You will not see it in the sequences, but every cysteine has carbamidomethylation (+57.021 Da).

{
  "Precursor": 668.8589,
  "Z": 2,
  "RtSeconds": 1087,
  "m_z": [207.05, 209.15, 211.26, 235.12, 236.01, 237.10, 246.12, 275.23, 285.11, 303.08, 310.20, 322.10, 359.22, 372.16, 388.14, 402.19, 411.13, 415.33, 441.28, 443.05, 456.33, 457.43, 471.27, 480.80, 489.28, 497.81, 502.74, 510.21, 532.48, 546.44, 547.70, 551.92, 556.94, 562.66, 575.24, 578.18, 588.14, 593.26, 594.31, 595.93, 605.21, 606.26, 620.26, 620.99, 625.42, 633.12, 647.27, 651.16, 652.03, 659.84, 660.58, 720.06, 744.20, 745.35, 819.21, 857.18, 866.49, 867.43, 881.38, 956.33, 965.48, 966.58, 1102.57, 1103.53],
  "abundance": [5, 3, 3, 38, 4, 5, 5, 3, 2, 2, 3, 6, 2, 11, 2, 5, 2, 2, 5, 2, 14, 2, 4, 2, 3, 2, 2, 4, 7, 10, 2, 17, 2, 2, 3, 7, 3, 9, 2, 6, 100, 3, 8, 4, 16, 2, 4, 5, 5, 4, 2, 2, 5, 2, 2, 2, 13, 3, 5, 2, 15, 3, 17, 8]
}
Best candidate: PHHVSADHPLVK (firm, 99%)
Mass error: -1.1 ppm; Matched intensity: 44%; Species: Bacillus subtilis; Observed mass: 1335.703 Da
Interpreted peaks: y2 246.12 | y3 359.22 | y4 456.33 | y5 593.26 | y8 866.49 | y9 965.48 | y10 1102.57 | y10^2 551.92 | b2 235.12 | b3 372.16 | b4 471.27 | b7 744.20 | b8 881.38 | b10^2 546.44 | a2 207.05 | prec-H2O^2 659.84 | y4 iso1 457.43 | y5 iso1 594.31 | b7 iso1 745.35 | y8 iso1 867.43 | y9 iso1 966.58 | y10 iso1 1103.53

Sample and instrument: The analysed material came from Bacillus subtilis subsp. subtilis NCIB 3610 = ATCC 6051 = DSM 10. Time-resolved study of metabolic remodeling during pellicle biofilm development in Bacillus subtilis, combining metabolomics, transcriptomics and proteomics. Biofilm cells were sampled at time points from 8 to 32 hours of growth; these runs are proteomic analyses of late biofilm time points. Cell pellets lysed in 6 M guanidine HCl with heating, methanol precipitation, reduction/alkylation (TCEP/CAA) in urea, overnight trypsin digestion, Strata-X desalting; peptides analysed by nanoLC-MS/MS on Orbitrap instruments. Experimental condition: strain: NCIB 3610; material: pellicle biofilm cells; time: 28 h. The enzyme used for digestion was trypsin. Fragmentation technique: HCD. Fragment masses are of low resolution, good to about 0.5 m/z.